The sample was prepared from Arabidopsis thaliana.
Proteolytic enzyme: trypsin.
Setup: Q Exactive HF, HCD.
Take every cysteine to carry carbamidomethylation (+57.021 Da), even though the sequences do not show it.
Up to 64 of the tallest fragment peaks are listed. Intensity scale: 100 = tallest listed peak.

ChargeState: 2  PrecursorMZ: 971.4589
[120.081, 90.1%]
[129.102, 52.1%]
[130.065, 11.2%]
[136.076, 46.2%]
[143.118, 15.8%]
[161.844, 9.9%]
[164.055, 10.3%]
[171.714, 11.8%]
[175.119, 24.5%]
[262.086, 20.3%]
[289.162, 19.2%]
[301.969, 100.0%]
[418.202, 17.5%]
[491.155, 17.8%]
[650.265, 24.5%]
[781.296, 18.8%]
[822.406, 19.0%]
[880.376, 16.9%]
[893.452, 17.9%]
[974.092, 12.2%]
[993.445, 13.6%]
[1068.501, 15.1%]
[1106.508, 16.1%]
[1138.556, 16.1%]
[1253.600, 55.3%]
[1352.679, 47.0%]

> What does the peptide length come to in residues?
Peptide length = 17 residues.

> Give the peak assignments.
y6 = 650.265 | y7 +M = 781.296 | y8 +V = 880.376 | y9 +L = 993.445 | y11 +FL = 1253.600 | y12 +V = 1352.679 | b2 +TC = 262.086 | b4 +ND = 491.155 | y1-H2O = 129.102 | immonium F = 120.081

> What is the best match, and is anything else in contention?
  TCNDVVFLLVMGDESDK (confidence 0.90)

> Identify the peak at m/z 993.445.
The annotation at m/z 993.445 is y9, which stands for the last 9 residues (LVMGDESDK), charge 1+.

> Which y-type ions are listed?
y6, y7, y8, y9, y11 and y12.